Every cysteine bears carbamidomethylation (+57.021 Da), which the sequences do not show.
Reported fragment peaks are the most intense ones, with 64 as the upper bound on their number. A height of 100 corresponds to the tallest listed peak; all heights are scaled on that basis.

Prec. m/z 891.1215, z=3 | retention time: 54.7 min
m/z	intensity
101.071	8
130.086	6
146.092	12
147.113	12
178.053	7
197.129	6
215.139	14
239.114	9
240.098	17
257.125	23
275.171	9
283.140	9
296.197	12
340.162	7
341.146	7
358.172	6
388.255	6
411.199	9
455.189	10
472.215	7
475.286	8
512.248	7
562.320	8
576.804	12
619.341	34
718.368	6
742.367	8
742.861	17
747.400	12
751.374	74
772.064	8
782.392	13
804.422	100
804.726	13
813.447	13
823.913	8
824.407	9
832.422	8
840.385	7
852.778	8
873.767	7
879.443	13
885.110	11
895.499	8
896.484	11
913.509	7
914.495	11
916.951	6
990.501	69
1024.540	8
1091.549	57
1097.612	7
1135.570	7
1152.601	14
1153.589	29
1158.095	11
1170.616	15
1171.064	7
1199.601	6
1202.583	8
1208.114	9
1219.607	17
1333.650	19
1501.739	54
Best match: QEGR(+0.98)LTVKQEPANQTWGQGSSLQK - 60%; or Q(+0.98)EGRLTVKQEPANQTWGQGSSLQK - 35%
The fragments leave the site open.
Source protein: Zinc finger protein with KRAB and SCAN domains 7 (ZKSCAN7, Q9P0L1) | Location: 21-44 | Observed mass: 2670.343 Da
Annotated peaks, taking the likeliest candidate:
| m/z | ion |
|---|---|
| 101.071 | a1 |
| 130.086 | y1-NH3 |
| 147.113 | y1 |
| 197.129 | int. LT-H2O |
| 215.139 | int. LT |
| 240.098 | b2-H2O |
| 275.171 | y2 |
| 283.140 | int. PAN |
| 388.255 | y3 |
| 411.199 | int. PANQ |
| 455.189 | b4-NH3 |
| 472.215 | b4 |
| 475.286 | y4 |
| 512.248 | int. PANQT |
| 562.320 | y5 |
| 576.804 | b10-H2O^2 |
| 619.341 | y6 |
| 718.368 | b13-NH3^2 |
| 742.367 | y14-H2O^2 |
| 742.861 | y14-NH3^2 |
| 747.400 | y7 |
| 751.374 | y14^2 |
| 782.392 | b14-NH3^2 |
| 804.422 | y8 |
| 832.422 | b15-H2O^2 |
| 885.110 | parent-H2O^3 |
| 895.499 | b8-H2O |
| 896.484 | b8-NH3 |
| 913.509 | b8 |
| 990.501 | y9 |
| 1024.540 | b9-NH3 |
| 1091.549 | y10 |
| 1152.601 | b10-H2O |
| 1153.589 | b10-NH3 |
| 1170.616 | b10 |
| 1202.583 | y11-NH3 |
| 1219.607 | y11 |
| 1333.650 | y12 |
| 1501.739 | y14 |

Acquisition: Sample: Homo sapiens. Experimental condition: strain: U2OS; material: cells; method: Q Exactive HF. The digesting enzyme was trypsin. Ions fragmented via HCD.